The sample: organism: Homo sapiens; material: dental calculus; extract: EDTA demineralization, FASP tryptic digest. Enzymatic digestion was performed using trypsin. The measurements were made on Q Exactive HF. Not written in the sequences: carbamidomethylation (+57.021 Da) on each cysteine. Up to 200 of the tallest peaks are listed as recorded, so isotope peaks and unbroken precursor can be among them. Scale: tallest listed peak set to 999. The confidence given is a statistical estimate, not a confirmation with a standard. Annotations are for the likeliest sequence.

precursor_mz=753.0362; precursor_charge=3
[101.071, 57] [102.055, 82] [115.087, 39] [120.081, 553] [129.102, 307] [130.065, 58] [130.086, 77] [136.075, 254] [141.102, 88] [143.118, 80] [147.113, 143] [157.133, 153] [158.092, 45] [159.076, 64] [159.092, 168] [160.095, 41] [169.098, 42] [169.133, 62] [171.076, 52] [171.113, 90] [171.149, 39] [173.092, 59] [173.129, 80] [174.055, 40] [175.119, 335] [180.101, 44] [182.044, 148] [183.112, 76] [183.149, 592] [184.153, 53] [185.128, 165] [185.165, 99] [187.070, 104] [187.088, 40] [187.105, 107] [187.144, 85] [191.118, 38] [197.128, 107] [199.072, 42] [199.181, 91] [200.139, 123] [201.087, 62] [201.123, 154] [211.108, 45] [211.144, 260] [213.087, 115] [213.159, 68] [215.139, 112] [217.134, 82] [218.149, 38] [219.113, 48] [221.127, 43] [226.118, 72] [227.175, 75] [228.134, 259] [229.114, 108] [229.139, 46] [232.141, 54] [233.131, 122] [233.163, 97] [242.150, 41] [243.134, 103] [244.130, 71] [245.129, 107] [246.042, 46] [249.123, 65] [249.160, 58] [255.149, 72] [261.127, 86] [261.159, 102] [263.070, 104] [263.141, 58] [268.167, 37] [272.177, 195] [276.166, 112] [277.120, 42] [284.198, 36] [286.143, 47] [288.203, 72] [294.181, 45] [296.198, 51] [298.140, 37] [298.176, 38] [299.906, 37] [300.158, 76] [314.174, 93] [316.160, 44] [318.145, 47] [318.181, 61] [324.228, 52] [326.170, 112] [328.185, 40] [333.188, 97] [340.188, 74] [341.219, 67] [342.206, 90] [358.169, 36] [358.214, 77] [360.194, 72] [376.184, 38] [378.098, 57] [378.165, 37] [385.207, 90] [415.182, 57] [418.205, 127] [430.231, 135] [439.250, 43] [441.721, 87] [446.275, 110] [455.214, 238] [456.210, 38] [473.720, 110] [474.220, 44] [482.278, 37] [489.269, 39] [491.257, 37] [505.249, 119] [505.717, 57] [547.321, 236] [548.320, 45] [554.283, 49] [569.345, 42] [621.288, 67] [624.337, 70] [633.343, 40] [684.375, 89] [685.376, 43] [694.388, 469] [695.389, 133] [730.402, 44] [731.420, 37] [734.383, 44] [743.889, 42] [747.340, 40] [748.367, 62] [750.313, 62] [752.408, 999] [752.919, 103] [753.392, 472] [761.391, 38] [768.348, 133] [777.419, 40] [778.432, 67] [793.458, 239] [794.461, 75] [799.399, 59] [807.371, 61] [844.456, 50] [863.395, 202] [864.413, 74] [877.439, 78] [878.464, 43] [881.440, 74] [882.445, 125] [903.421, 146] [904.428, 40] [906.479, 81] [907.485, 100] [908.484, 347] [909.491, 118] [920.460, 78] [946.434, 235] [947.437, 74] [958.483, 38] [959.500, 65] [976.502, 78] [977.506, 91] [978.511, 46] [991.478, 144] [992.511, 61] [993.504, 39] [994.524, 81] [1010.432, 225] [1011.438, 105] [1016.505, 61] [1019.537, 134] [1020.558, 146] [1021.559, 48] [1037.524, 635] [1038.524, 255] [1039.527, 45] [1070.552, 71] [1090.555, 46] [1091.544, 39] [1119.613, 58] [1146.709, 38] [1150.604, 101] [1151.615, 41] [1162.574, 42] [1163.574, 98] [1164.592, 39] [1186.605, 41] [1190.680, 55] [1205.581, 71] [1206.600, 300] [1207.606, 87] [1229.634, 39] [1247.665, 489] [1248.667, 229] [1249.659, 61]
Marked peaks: 175.119: y1 +R, 232.141: y2 +G, 333.188: y3 +T, 446.275: y4 +I, 547.321: y5 +T, 694.388: y6 +F, 793.458: y7 +V, 908.484: y8 +D, 1037.524: y9 +E, 1150.604: y10 +I, 1247.665: y11 +P, 624.337: y11^2+, 263.070: b2 +DM(ox), 378.098: b3 +D, 750.313: b6 +KPF, 863.395: b7 +L, 1010.432: b8 +M(ox), 505.717: b8^2+, 158.092: y1-NH3, 316.160: y3-NH3, 199.072: b2-CH4SO, 799.399: b7-CH4SO, 946.434: b8-CH4SO, 340.188: int. PIE, 358.214: int. PFL, 455.214: int. PIED, 505.249: int. PFLM(ox), 554.283: int. PIEDV, 102.055: E immonium, 120.081: F immonium, 548.320: y5 M+1, 695.389: y6 M+1, 794.461: y7 M+1, 909.491: y8 M+1, 947.437: b8-CH4SO M+1, 1011.438: b8 M+1, 1038.524: y9 M+1, 1039.527: y9 M+2, 1151.615: y10 M+1, 1248.667: y11 M+1
Best candidate: DM(ox)DKPFLM(ox)PIEDVFTITGR
Posterior probability: 99%
Competing matches: n/a
Modifications: oxidation on M2 and oxidation on M8
Formula: C100H157N23O32S2
Error: +2.7 ppm
Share of listed intensity explained: 32%
Bonds covered: 15 of 18
Measured neutral mass: 2256.087 Da